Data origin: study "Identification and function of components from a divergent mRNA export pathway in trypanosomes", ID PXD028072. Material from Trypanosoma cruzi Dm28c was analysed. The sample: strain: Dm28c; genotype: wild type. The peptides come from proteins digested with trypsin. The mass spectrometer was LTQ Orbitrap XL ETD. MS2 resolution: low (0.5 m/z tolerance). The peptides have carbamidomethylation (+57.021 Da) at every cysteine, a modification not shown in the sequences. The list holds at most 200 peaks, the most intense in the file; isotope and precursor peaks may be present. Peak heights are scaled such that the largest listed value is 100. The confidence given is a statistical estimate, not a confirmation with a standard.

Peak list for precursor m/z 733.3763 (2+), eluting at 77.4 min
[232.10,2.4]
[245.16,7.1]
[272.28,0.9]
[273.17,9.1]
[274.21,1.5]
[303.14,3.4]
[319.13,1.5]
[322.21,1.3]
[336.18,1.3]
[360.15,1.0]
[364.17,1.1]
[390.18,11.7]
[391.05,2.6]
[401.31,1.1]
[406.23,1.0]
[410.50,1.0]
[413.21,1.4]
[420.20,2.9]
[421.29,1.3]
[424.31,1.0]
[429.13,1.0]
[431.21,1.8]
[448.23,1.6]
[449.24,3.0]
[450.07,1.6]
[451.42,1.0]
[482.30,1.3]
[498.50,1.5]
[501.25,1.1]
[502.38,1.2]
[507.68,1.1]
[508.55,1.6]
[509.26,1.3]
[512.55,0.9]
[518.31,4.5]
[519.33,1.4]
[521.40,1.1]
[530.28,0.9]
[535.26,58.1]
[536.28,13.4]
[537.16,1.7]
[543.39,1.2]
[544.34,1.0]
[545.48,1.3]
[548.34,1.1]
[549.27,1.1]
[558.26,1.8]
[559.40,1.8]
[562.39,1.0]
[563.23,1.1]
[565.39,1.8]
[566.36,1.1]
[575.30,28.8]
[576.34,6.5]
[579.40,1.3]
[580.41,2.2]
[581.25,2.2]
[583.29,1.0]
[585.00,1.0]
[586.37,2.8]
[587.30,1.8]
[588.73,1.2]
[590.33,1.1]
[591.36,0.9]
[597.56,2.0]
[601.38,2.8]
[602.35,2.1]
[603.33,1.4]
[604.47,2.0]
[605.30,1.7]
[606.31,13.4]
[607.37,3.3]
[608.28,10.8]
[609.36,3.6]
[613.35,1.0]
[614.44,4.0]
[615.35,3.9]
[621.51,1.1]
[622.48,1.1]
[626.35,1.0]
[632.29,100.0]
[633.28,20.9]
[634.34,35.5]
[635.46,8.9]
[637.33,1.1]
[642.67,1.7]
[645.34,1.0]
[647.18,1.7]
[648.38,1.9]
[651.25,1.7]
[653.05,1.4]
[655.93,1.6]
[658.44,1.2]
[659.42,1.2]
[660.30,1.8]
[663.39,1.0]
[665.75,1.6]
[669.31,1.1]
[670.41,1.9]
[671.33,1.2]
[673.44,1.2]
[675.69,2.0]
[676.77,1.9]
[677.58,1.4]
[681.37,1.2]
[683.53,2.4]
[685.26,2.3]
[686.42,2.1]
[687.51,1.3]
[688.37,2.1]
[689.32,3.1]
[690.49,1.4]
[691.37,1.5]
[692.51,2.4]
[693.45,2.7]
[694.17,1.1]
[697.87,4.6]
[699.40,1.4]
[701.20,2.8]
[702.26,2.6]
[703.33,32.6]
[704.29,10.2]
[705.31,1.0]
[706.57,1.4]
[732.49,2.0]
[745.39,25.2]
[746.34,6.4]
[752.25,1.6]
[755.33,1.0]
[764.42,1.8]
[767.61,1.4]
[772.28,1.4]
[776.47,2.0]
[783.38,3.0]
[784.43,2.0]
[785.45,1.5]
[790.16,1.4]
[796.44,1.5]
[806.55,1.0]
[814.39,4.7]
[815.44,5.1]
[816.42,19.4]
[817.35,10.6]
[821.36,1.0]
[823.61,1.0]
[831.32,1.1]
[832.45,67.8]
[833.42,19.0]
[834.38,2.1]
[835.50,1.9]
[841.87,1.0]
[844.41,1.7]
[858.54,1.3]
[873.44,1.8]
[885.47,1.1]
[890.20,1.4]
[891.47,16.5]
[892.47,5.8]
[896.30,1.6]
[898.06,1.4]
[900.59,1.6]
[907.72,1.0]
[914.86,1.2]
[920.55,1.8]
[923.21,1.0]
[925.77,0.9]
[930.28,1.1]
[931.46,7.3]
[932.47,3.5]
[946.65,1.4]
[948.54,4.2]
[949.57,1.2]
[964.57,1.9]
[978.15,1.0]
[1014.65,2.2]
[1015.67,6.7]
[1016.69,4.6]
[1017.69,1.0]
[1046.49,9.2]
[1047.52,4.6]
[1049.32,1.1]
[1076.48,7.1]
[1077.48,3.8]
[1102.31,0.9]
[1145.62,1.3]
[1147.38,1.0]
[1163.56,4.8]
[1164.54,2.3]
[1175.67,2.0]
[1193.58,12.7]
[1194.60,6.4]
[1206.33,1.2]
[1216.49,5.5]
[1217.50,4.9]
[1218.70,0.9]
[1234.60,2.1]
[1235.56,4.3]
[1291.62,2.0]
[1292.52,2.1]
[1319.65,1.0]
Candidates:
1) (+26.02)-VFFDVSIGGQSAGR, probability 0.90
Explained intensity: 70%; Cleavages seen: 11 of 13; Protein match: Peptidyl-prolyl cis-trans isomerase (CYP A, Q9U664); Residues: 16-29; Precursor neutral mass: 1464.738 Da; Order not shown by the fragments: V1-F2, G13-R14
Marked peaks: 232.10: y2, 245.16: a2, 273.17: b2, 303.14: y3, 390.18: y4, 391.05: y4+i, 420.20: b3, 518.31: y5, 519.33: y5+i, 535.26: b4, 536.28: b4+i, 575.30: y6, 576.34: y6+i, 606.31: a5, 632.29: y7, 633.28: y7+i, 634.34: b5, 635.46: b5+i, 693.45: a6, 703.33: b6-H2O, 704.29: b6-H2O+i, 745.39: y8, 746.34: y8+i, 814.39: y9-H2O, 815.44: y9-NH3, 816.42: b7-H2O, 817.35: b7-H2O+i, 832.45: y9, 833.42: y9+i, 891.47: b8, 892.47: b8+i, 931.46: y10, 932.47: y10+i, 948.54: b9, 949.57: b9+i, 1046.49: y11, 1047.52: y11+i, 1076.48: b10, 1077.48: b10+i, 1163.56: b11, 1164.54: b11+i, 1175.67: y12-H2O, 1193.58: y12, 1194.60: y12+i, 1234.60: b12